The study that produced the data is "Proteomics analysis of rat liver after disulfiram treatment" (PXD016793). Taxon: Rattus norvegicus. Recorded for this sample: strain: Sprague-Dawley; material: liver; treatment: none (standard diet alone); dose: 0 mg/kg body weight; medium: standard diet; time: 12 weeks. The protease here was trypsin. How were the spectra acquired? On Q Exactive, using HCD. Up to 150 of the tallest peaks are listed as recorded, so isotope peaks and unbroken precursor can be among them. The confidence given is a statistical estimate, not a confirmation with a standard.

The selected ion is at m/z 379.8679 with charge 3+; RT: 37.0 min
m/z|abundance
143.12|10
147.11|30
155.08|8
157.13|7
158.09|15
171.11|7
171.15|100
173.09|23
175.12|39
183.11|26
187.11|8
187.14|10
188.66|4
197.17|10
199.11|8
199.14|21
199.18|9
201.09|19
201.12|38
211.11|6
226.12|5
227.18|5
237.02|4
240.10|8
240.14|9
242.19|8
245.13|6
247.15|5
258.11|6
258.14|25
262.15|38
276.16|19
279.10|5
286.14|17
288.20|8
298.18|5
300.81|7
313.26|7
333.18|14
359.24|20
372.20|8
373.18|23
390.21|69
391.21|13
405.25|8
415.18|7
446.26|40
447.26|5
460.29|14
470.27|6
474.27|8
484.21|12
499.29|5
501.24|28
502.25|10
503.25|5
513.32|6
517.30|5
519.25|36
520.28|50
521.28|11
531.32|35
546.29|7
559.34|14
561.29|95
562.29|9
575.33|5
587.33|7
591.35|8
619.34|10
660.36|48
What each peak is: y1 = 175.12 | y2 = 262.15 | y3 = 390.21 | y4 = 519.25 | b2 = 242.19 | b3 = 405.25 | b4 = 520.28 | b5 = 619.34 | y1-NH3 = 158.09 | y2-NH3 = 245.13 | y3-H2O = 372.20 | y3-NH3 = 373.18 | y4-H2O = 501.24 | a5 = 591.35 | y3 isotope = 391.21 | b4 isotope = 521.28
Candidates, best first: {"KIYDVEQSR": "high, 99%"}
Modifications: none | Molecular formula: C49H80N14O17 | Calculated mass: 1136.5826 Da | Error: -0.6 ppm | Intensity explained: 30% | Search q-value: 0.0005 | Precursor neutral mass: 1136.582 Da